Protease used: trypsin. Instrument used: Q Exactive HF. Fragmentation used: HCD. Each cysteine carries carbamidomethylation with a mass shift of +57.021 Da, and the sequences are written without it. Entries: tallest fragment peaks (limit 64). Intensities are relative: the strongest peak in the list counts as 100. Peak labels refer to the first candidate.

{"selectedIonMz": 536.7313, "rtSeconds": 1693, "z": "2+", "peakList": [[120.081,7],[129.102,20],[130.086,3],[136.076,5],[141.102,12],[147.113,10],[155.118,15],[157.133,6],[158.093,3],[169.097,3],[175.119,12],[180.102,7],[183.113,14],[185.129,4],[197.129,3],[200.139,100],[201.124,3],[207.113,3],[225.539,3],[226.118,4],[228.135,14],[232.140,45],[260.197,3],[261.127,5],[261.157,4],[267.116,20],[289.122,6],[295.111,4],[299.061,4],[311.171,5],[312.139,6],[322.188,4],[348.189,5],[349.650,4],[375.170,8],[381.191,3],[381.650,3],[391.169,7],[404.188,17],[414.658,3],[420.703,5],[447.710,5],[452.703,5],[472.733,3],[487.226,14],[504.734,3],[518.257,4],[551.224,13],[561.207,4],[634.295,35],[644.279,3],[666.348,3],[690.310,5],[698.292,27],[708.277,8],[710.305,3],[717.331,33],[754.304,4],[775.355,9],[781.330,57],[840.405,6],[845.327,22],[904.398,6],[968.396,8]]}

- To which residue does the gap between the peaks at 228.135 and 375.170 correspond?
  Observed difference: 147.035. Matching residue: methionine (M) with oxidation. Residue mass: 147.035.

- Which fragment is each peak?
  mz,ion
175.119,y1+ +R
232.140,y2+ +G
404.188,y4+ +GD
551.224,y5+ +M[Oxidation]
698.292,y6+ +F
349.650,y6++
845.327,y7+ +M[Oxidation]
228.135,b2+ +NI
375.170,b3+ +M[Oxidation]
158.093,y1-NH3+
487.226,y5-CH4SO+
634.295,y6-CH4SO+
781.330,y7-CH4SO+
414.658,y7-NH3++
311.171,b3-CH4SO+
708.277,b6-H2O+
200.139,a2+
504.734,prec-CH4SO++
261.127,int IM[Oxidation]
267.116,int M[Oxidation]F-CO
295.111,int M[Oxidation]F
120.081,imm(F)

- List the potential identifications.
  NIM[Oxidation]FM[Oxidation]GDGR
Confidence: 0.99

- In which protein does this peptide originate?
  Pectinesterase/pectinesterase inhibitor 3 (PME3, O49006, Arabidopsis thaliana), residues 331 to 339 (not unique: other genes encoding it, 3).

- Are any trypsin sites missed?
  None present.